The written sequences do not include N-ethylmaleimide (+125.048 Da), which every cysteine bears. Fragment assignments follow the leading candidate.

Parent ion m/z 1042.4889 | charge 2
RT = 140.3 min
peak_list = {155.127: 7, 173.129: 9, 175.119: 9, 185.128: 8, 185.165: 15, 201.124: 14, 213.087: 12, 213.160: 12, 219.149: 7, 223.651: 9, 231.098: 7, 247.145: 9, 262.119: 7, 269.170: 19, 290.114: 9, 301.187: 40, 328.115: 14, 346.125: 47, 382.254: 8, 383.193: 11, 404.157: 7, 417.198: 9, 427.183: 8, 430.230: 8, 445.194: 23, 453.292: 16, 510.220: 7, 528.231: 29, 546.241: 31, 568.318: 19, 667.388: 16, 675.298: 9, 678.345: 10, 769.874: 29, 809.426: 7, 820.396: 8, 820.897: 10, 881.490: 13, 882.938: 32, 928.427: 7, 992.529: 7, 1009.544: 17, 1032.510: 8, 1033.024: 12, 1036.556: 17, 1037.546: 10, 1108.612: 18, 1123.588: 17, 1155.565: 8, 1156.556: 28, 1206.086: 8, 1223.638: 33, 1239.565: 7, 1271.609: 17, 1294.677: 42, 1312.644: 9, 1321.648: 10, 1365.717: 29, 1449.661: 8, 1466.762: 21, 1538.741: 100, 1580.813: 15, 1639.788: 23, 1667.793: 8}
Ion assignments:
- 301.187: y3 +PGK
- 430.230: y4 +E
- 678.345: y6 +FT
- 1156.556: y10
- 1312.644: y12 +GV
- 1538.741: y14 +PE
- 769.874: y14^2
- 1639.788: y15 +T
- 820.396: y15^2
- 231.098: b2 +[+42.0106]-TS
- 346.125: b3 +D
- 445.194: b4 +V
- 546.241: b5 +T
- 928.427: b9
- 213.087: b2-H2O
- 328.115: b3-H2O
- 427.183: b4-H2O
- 528.231: b5-H2O
- 417.198: a4
- 173.129: internal VT-CO
- 201.124: internal VT
- 219.149: internal VF-CO
- 247.145: internal VF
- 383.193: internal PEGV
- 675.298: internal PEGVYE
- 820.897: y15^2 M+1
Top candidate: [+42.0106]-TSDVTPEGVYESVFTEPGK, 80%; alternatively other, 20%
Measured neutral mass: 2082.963 Da

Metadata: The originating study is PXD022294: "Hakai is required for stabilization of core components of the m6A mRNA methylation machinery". The biological material was derived from Drosophila melanogaster. Experimental condition: strain: S2R+; material: cells; silac mix: Hakai knockdown (heavy) vs lacZ control knockdown (light), forward. Digestion enzyme: trypsin. Fragmentation was carried out by HCD, with Q Exactive Plus as the instrument.